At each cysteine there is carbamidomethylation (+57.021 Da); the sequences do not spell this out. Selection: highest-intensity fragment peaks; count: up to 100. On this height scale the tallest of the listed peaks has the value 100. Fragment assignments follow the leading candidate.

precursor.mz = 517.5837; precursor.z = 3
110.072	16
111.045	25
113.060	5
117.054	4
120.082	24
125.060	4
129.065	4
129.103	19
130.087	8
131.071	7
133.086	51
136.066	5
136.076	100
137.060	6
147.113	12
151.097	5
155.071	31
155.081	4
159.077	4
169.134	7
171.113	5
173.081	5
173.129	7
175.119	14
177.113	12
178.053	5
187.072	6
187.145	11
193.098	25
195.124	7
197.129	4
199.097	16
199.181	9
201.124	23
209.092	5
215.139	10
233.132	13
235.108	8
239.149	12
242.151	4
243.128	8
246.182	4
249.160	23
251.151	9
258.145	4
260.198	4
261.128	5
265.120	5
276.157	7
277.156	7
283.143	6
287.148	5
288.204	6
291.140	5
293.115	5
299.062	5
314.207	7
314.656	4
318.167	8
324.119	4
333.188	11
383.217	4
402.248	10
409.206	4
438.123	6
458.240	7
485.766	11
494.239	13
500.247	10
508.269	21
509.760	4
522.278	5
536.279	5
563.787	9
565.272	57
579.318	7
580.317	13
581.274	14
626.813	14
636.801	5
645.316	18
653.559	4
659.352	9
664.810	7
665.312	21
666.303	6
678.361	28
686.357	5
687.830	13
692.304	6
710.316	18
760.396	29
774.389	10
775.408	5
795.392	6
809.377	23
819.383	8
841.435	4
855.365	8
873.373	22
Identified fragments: {"imm Y": 136.076, "b5": 565.272, "b6": 678.361, "y7-CH4SO": 809.377, "y7": 873.373, "y6": 710.316, "imm H": 110.072, "y1": 175.119, "y5": 581.274, "b4": 494.239, "y3": 333.188, "b2": 251.151, "y7-H2O": 855.365, "b5²⁺": 283.143, "y6-H2O": 692.304, "y5²⁺": 291.140, "b7": 841.435}
Likeliest peptide: HLENALYETM[+15.9949]SAR
Estimated probability: 99%
Mods: oxidation on M10
Formula: C65H103N19O23S
Monoisotopic mass: 1549.7195 Da
Precursor error: +6.3 ppm
Share of listed intensity explained: 31%
From protein: Nonsense-mediated mRNA decay factor EBS1 (EBS1, Q03466)
Residues: 355-367

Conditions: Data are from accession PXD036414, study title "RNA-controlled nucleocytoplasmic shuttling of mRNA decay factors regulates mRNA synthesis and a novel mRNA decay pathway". Sample: Saccharomyces cerevisiae. The sample: treatment: anti-FLAG pull-down (bait Xrn1-FLAG); extract: SDS-PAGE in-gel tryptic digest. Digestion enzyme: trypsin. Instrument = Q Exactive; fragmentation = HCD.